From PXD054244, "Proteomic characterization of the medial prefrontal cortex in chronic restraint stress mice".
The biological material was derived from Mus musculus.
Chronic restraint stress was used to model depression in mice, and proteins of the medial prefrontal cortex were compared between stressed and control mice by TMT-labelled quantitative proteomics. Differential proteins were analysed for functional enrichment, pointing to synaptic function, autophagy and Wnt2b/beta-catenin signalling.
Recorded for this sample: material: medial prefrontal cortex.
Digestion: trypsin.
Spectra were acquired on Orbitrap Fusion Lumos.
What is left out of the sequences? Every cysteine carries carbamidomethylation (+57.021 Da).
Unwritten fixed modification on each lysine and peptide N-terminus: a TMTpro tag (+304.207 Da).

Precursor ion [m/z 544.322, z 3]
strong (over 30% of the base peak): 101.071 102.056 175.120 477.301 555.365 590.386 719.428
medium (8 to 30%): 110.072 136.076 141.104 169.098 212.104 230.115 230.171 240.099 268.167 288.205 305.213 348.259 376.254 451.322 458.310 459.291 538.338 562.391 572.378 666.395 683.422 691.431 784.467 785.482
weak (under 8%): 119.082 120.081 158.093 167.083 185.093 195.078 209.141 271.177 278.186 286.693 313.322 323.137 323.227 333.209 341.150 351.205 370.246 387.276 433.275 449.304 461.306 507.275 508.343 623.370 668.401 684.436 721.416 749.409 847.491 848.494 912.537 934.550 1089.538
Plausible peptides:
- ATLEQTQPAVLR, probability 99%
PTMs: only the fixed ones
Formula: C65[13C]7H124N18[15N]2O22
Share of listed intensity explained: 75%
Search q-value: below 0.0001
Protein match: Voltage-dependent N-type calcium channel subunit alpha-1B (Cacna1b, O55017)
Residues: 1886-1897
Taxon: Mus musculus
Residues the ladder does not order: none
Matched peaks: 555.365 -> y5 | 477.301 -> b2 | 590.386 -> b3 | 719.428 -> b4 | 102.056 -> Imm-E | 175.120 -> y1 | 101.071 -> Imm-Q | 169.098 -> internal PA | 376.254 -> b1 | 459.291 -> b2-H2O | 784.467 -> y7 | 268.167 -> internal PAV | 458.310 -> y4 | 666.395 -> y6-NH3 | 683.422 -> y6 | 572.378 -> b3-H2O | 230.115 -> internal QT | 212.104 -> internal QT-H2O | 538.338 -> y5-NH3 | 691.431 -> a4 | 562.391 -> a3 | 288.205 -> y2 | 141.104 -> internal PA-CO | 348.259 -> a1 | 271.177 -> y2-NH3 | 278.186 -> y5++ | 848.494 -> b5 iso1 | 912.537 -> y8 | 847.491 -> b5 | 387.276 -> y3 | 370.246 -> y3-NH3 | 449.304 -> a2 | 158.093 -> y1-NH3